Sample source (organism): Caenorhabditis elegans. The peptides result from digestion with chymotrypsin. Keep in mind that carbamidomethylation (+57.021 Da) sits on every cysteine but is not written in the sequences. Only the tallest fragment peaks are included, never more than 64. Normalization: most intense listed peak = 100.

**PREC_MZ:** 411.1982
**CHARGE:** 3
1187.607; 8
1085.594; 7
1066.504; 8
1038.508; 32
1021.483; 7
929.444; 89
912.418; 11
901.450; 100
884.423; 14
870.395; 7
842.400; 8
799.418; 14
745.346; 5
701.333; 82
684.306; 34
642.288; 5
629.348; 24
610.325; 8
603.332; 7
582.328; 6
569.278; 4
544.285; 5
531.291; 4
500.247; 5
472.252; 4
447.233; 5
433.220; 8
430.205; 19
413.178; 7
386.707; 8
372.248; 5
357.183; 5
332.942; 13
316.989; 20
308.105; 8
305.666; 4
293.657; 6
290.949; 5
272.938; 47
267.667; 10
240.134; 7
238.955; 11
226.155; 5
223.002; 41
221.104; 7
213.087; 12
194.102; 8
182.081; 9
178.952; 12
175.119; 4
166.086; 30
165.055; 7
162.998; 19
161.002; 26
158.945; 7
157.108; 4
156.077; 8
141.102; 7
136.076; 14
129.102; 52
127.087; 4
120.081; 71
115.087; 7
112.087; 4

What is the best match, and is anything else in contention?
1) RASDRDVEHF (confidence 99%)

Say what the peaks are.
* 112.09 = immonium R-NH3
* 120.08 = immonium F
* 166.09 = y(1)
* 293.66 = b(5)^2
* 413.18 = b(4)-NH3
* 430.21 = b(4)
* 500.25 = int RDVE
* 569.28 = b(5)-NH3
* 684.31 = b(6)-NH3
* 701.33 = b(6)
* 901.45 = a(8)
* 912.42 = b(8)-NH3
* 929.44 = b(8)
* 1038.51 = a(9)
* 1066.50 = b(9)

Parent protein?
Probable splicing factor, arginine/serine-rich 2 (rsp-2, Q23120), residues 12 to 21.